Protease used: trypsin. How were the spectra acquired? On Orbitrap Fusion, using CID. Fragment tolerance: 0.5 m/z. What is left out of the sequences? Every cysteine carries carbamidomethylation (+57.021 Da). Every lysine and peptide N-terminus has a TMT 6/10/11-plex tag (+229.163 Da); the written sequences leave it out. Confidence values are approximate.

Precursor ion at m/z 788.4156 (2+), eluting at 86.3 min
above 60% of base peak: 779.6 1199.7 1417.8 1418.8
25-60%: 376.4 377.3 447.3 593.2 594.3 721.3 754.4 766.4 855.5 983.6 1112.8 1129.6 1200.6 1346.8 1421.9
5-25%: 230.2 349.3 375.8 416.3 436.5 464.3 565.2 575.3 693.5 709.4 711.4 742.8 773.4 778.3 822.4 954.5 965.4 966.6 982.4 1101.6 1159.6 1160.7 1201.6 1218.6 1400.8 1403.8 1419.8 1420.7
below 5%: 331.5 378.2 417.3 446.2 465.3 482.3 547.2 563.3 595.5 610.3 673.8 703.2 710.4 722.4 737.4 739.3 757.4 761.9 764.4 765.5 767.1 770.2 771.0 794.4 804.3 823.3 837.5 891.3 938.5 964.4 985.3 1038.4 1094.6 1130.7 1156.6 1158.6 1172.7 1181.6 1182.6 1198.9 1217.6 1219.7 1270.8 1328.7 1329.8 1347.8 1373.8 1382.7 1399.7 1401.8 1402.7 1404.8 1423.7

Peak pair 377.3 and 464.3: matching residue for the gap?
Peak-to-peak difference 87.0; matches serine (S), residue mass 87.0.

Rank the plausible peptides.
FSEQTCFAK (0.99)

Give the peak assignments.
376.4 -> y1+, 447.3 -> y2+, 754.4 -> y4+, 855.5 -> y5+, 983.6 -> y6+, 1199.7 -> y8+, 377.3 -> b1+, 464.3 -> b2+, 593.2 -> b3+, 721.3 -> b4+, 822.4 -> b5+, 982.4 -> b6+, 1129.6 -> b7+, 737.4 -> y4-NH3+, 837.5 -> y5-H2O+, 966.6 -> y6-NH3+, 1094.6 -> y7-H2O+, 1181.6 -> y8-H2O+, 575.3 -> b3-H2O+, 965.4 -> b6-NH3+, 349.3 -> a1+, 565.2 -> a3+, 693.5 -> a4+, 794.4 -> a5+, 954.5 -> a6+, 1101.6 -> a7+, 1172.7 -> a8+, 779.6 -> precursor-H2O++, 378.2 -> b1+ M+1, 465.3 -> b2+ M+1, 722.4 -> b4+ M+1, 823.3 -> b5+ M+1, 1130.7 -> b7+ M+1

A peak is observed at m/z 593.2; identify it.
m/z 593.2 is due to b3+, that is, the first 3 residues (FSE), charge 1+.

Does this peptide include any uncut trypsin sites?
No missed cleavages.